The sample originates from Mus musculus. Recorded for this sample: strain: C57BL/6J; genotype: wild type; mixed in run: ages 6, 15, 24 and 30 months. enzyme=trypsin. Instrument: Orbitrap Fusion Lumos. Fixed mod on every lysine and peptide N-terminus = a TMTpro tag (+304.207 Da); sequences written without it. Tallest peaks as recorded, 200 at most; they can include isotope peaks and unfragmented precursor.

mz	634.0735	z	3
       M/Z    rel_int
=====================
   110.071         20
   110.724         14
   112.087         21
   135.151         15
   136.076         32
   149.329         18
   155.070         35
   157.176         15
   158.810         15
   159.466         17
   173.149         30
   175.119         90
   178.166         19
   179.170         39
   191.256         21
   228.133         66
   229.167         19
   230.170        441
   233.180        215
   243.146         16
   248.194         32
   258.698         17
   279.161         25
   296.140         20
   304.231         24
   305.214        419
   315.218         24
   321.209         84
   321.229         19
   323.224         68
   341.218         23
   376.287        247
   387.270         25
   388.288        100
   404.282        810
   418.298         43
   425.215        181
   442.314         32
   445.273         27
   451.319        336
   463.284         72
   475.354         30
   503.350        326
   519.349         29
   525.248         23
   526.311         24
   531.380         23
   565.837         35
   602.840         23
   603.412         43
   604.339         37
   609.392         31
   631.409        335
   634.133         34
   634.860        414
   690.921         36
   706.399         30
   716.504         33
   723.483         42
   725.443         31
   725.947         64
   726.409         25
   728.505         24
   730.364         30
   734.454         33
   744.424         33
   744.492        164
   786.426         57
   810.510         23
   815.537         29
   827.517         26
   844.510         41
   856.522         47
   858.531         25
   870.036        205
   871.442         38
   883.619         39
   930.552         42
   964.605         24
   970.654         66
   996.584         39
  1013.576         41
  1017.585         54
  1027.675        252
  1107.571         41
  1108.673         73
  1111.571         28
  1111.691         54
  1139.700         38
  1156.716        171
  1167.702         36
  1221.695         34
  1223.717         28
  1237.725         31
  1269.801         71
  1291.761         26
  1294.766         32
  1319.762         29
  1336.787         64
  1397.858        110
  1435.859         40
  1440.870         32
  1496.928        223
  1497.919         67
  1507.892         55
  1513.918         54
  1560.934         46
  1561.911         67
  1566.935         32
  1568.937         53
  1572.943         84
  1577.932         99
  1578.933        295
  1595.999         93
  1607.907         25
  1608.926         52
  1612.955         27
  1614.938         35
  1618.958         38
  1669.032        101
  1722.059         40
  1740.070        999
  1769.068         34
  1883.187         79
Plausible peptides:
1. VVQLEGSKK [very strong, 99%]
Error: +0.6 ppm
Matched intensity: 39%
Cleavages seen: 8 of 8
Protein: 6-phosphogluconate dehydrogenase, decarboxylating (Pgd, Q9DCD0)
Measured neutral mass: 1899.199 Da
Residues whose order the peaks leave open: none
Matched peaks: 404.28 b1 | 305.21 intact tag | 451.32 y1 | 631.41 b3 | 503.35 b2 | 1027.68 y4 | 376.29 a1 | 1496.93 y8 | 1156.72 y5 | 744.49 b4 | 1397.86 y7 | 1269.80 y6 | 1497.92 y8 isotope | 970.65 y3 | 1017.59 b7 | 603.41 a3 | 930.55 b6 | 883.62 y2 | 1139.70 y5-NH3 | 690.92 y7-NH3++ | 442.31 y2++ | 725.44 b8++ | 475.35 a2 | 706.40 int(EGSK) | 341.22 int(VQL) | 135.15 reporter